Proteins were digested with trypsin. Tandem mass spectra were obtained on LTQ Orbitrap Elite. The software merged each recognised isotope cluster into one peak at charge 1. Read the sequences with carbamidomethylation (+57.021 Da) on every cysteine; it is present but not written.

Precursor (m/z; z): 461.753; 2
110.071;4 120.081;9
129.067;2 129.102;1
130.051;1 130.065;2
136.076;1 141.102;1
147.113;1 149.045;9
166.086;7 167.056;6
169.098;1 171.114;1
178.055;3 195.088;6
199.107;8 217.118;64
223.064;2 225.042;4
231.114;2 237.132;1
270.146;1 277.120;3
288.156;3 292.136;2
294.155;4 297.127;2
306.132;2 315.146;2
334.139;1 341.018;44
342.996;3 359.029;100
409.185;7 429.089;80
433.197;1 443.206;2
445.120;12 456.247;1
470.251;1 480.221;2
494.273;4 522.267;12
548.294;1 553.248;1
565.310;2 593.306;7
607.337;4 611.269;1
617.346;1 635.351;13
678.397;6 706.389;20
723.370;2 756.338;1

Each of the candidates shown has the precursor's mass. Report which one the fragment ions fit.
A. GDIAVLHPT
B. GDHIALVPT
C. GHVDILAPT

GHVDILAPT, labeled C. Matched b and y ions: 3 for A, 2 for B and 8 for C.

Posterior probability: 99%
Interpreted peaks: 110.071 imm(H); 195.088 b2; 199.107 y2-H2O; 217.118 y2; 270.146 y3-H2O; 288.156 y3; 294.155 b3; 409.185 b4; 494.273 a5; 522.267 b5; 617.346 b6-H2O; 635.351 b6; 678.397 a7; 706.389 b7